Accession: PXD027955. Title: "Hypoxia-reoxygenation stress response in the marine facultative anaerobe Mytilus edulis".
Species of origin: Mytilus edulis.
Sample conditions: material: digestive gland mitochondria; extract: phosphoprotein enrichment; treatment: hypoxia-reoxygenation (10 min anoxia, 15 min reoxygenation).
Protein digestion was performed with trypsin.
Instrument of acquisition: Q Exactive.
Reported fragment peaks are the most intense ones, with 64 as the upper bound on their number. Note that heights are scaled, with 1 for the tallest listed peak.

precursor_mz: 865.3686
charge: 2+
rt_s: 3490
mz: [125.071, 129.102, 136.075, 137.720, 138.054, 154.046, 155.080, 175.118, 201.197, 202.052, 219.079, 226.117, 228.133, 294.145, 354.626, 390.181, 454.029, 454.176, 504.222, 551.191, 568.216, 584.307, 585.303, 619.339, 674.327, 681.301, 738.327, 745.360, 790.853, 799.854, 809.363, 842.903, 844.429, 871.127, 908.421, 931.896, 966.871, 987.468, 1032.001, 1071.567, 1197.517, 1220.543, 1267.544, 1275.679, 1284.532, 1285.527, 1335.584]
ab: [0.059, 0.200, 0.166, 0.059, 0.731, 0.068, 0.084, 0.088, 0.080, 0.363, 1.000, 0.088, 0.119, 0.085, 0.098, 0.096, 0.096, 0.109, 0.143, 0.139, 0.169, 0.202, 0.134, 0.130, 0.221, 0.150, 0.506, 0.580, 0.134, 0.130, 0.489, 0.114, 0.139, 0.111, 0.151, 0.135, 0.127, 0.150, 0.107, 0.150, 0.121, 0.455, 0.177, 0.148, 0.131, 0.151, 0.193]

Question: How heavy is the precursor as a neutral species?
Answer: 1728.723 Da, from (m/z − 1.00728) × 2.

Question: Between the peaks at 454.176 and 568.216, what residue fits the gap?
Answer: Observed 114.040, residue mass 114.043, matched to asparagine (N).

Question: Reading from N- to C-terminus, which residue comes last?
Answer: Lysine [K].

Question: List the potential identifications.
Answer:
1. AM[Oxidation]LNSC[Carbamidomethyl]EVAGLNC[Carbamidomethyl]M[Oxidation]K, 99%

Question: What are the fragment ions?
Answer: y1-H2O = 129.102 | b2-CH4SO = 155.080 | b2 = 219.079 | internal VAG = 228.133 | y2 = 294.145 | y3-CH4SO = 390.181 | y3 = 454.176 | y4-CH4SO = 504.222 | y4-NH3 = 551.191 | y4 = 568.216 | y6-CH4SO = 674.327 | y5 = 681.301 | y6 = 738.327 | y7-CH4SO = 745.360 | y7 = 809.363 | y8-CH4SO = 844.429 | y8 = 908.421 | y10 = 1197.517 | y11 = 1284.532 | y11 isotope = 1285.527

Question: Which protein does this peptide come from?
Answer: HSPA4 (MEDL_61078, A0A8S3UTD7), residues 170 to 184 (other genes whose proteins hold it: 1).

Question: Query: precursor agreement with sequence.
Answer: By calculation the m/z is 865.3724, which means an error of -4.4 ppm.

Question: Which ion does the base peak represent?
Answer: Identity of m/z 219.079: b2 - the first 2 residues (AM), charge 1+.

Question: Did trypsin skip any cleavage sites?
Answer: None present.